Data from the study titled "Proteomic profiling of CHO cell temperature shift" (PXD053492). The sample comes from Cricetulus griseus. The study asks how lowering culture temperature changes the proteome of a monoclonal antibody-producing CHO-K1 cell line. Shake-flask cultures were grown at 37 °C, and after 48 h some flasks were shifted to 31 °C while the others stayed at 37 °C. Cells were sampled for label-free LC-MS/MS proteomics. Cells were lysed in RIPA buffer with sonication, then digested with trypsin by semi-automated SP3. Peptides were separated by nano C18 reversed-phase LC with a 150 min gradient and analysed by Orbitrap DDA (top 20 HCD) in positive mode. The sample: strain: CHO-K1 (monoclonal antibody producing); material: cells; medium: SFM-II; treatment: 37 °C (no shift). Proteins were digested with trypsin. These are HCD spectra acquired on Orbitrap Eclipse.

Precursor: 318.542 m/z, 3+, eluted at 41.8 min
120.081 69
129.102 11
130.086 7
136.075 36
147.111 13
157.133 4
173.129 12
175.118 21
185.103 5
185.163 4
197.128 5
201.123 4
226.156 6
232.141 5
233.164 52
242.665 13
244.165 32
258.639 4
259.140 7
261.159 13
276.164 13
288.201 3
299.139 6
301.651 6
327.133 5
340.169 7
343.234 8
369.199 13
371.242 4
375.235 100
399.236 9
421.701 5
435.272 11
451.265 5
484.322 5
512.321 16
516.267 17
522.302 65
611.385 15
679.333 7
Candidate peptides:
1) LRELVVPK 0.99
Theoretical neutral mass: 952.6070 Da
Share of listed intensity explained: 19%
Bond coverage: 5 of 7
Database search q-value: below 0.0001
Protein: Lon protease homolog, mitochondrial (Lonp1, A0A9J7G0I4)
Species: Cricetulus griseus
Measured neutral mass: 952.604 Da
Order not fixed by the main ion series: L1-E3
Identified fragments:
129.102,y1-H2O
130.086,y1-NH3
147.111,y1
226.156,y2-H2O
244.165,y2
343.234,y3
371.242,a3
399.236,b3
484.322,a4
512.321,b4
611.385,b5